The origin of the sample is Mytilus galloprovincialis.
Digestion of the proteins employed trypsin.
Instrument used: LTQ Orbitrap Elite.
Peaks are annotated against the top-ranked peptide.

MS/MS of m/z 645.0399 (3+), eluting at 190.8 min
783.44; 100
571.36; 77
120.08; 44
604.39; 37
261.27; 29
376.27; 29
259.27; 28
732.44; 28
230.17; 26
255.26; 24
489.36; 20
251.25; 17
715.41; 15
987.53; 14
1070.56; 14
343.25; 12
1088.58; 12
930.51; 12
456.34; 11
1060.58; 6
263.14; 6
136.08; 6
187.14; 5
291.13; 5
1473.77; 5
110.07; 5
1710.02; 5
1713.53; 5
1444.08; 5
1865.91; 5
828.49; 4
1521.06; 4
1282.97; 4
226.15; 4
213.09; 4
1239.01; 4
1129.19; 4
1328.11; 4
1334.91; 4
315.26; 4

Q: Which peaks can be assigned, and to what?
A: 120.08 imm F, 213.09 internal-DP, 230.17 whole tag, 315.26 a1, 343.25 b1, 376.27 y1, 456.34 b2, 489.36 y2, 571.36 b3, 604.39 y3, 715.41 y4-NH3, 732.44 y4, 783.44 b5, 930.51 b6, 987.53 b7, 1060.58 a8, 1070.56 b8-H2O, 1088.58 b8

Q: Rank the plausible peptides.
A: (+229.16)-LIDPDFGTLQDLK(+229.16) (99%)

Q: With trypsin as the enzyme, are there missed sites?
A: Count: 0.

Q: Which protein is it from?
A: Solute carrier family 3 (Neutral and basic amino acid transporter), member 1 (MGAL_10B058189, A0A8B6GU17), residues 155 to 167.

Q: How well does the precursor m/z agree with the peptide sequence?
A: Referenced to the computed m/z of 645.0397, the error is +0.3 ppm.